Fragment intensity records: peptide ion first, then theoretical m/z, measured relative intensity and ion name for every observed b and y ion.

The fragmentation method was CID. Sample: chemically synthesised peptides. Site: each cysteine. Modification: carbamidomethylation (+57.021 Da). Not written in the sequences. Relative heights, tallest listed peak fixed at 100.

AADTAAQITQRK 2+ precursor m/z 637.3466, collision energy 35
258.108 8 b3
303.214 9 y2
359.156 12 b4
387.235 3 y6++
422.754 12 y7++
430.193 12 b5
431.272 14 y3
458.272 14 y8++
501.230 10 b6
508.796 100 y9++
532.320 51 y4
564.294 12 b11++
566.309 49 y10++
601.828 12 y11++
629.289 63 b7
645.404 26 y5
742.373 12 b8
773.463 43 y6
843.421 4 b9
844.500 57 y7
915.537 22 y8
971.479 1 b10
1016.585 5 y9
1127.580 10 b11
1131.612 3 y10

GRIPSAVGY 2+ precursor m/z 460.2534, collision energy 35
182.081 26 y1
214.130 1 b2
239.103 63 y2
327.214 9 b3
338.171 12 y3
341.206 9 b7++
369.716 20 b8++
409.208 1 y4
511.299 2 b5
582.336 19 b6
593.293 7 y6
681.404 100 b7
706.377 1 y7
738.426 35 b8

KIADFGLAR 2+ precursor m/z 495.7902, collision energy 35
175.119 2 y1
242.186 7 b2
246.156 2 y2
313.223 3 b3
359.240 2 y3
416.262 12 y4
428.250 30 b4
431.743 2 y8++
563.330 55 y5
575.319 4 b5
678.357 19 y6
745.424 2 b7
749.394 100 y7
816.461 3 b8
862.478 60 y8

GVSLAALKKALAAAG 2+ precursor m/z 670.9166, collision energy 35
218.114 5 y3
244.129 26 b3
289.151 9 y4
357.213 14 b4
365.235 26 y8++
402.235 7 y5
428.250 37 b5
457.295 7 y10++
470.303 9 b10++
473.272 5 y6
492.814 21 y11++
499.287 47 b6
526.845 35 b11++
549.356 30 y12++
562.364 44 b12++
592.872 88 y13++
597.882 63 b13++
601.367 74 y7
612.372 49 b7
633.401 77 b14++
642.406 16 y14++
729.462 100 y8
740.466 12 b8
842.546 70 y9
868.561 26 b9
913.583 91 y10
939.599 42 b10
984.620 60 y11
1052.683 67 b11
1097.704 5 y12
1123.720 26 b12
1184.736 5 y13
1194.757 5 b13

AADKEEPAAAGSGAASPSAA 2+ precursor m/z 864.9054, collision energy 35
345.177 48 y4
386.203 4 b4
432.209 25 y5
503.246 8 y6
515.246 6 b5
574.283 3 y7
613.786 2 b14++
631.305 16 y8
644.289 85 b6
649.305 2 b15++
692.821 7 b16++
718.337 14 y9
736.355 5 y17++
741.341 18 b7
775.358 80 y10
784.863 30 b18++
793.868 14 y18++
812.378 36 b8
820.382 77 b19++
829.387 4 y19++
846.395 66 y11
883.416 56 b9
917.432 29 y12
954.453 88 b10
988.469 4 y13
1011.474 16 b11
1085.522 98 y14
1098.506 23 b12
1155.528 10 b13
1214.565 8 y15
1226.565 29 b14
1297.602 60 b15
1343.607 1 y16
1384.634 100 b16

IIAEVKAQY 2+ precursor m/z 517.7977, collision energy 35
182.081 6 y1
227.175 30 b2
298.213 6 b3
381.177 1 y3
404.714 3 y7++
427.255 12 b4
461.256 2 y8++
509.272 17 y4
526.324 4 b5
608.340 13 y5
725.456 2 b7
737.383 11 y6
808.420 100 y7
853.514 15 b8
921.504 2 y8